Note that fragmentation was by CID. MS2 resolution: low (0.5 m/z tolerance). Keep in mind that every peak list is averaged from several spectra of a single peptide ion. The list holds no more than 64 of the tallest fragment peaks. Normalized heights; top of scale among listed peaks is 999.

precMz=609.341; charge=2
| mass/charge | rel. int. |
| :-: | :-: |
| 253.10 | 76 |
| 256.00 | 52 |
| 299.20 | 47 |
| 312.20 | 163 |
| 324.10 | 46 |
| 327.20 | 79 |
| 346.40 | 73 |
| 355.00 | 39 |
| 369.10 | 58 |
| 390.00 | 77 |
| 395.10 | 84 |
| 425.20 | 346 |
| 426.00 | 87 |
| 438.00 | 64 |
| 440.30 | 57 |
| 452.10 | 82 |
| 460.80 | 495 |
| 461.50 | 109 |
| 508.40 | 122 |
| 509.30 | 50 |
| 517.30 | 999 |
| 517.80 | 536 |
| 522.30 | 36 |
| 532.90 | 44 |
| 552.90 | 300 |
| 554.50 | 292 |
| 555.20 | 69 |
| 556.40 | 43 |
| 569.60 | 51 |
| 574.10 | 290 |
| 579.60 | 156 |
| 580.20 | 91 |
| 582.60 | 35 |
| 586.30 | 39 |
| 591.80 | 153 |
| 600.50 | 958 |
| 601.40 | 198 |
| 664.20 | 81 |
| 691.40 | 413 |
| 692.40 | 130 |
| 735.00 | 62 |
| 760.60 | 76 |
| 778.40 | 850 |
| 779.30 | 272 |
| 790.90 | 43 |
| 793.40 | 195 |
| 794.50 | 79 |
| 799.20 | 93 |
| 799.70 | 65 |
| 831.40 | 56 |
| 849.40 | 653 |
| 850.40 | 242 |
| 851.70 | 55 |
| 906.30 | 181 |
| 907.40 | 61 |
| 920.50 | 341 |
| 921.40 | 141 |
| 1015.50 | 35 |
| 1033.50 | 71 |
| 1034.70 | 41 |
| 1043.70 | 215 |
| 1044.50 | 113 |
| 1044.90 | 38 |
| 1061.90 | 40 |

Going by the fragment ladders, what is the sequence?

The 2+ precursor at m/z 609.341 corresponds to a neutral mass of 1216.667 Da.

y-ion ladder, read starting at the C-terminus, from H2O plus a proton (19.018):
y2 312.20: +293.18 = a gap that fits H + R (order open)
y3 425.20: +113.00 = L/I
y4 554.50: +129.30 = E
y5 691.40: +136.90 = H
y6 778.40: +87.00 = S
y7 849.40: +71.00 = A
y8 920.50: +71.10 = A
y9 1033.50: +113.00 = L/I
Beyond the last y ion, up to the whole peptide (MH+): 184.17 = a gap that fits A + L/I, or P + S (order open)

Take a proton (1.007) as the start and read the b series from the N-terminus:
b? 440.30: +439.29 = an open gap
b? 793.40: +353.10 = an open gap
b? 1043.70: +250.30 = a gap that fits C + F, or C + M(+15.99), or H + L/I, or S + Y (order open)
How far from the last b ion to MH+ minus water? 155.96 = R

The complement of y 312.20 lies 137.22 from b 1043.70: H

That gives [184.17]LAASHELHR; these steps do not settle the rest. Each L may be isoleucine.

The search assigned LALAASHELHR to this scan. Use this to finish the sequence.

184.17 = LA (calculated 184.121)
Calculated mass 1216.668 Da; observed 1216.667 Da.

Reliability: 99%
Annotation:
312.20: y2
425.20: y3
440.30: b5
460.80: y8^2+
508.40: y9-18^2+
517.30: y9^2+
552.90: y10^2+
554.50: y4
600.50: precursor-18^2+
691.40: y5
692.40: y5 isotope
778.40: y6
779.30: y6 isotope
793.40: b8
794.50: b8 isotope
831.40: y7-18
849.40: y7
850.40: y7 isotope
920.50: y8
921.40: y8 isotope
1033.50: y9
1034.70: y9 isotope
1043.70: b10
1044.50: b10 isotope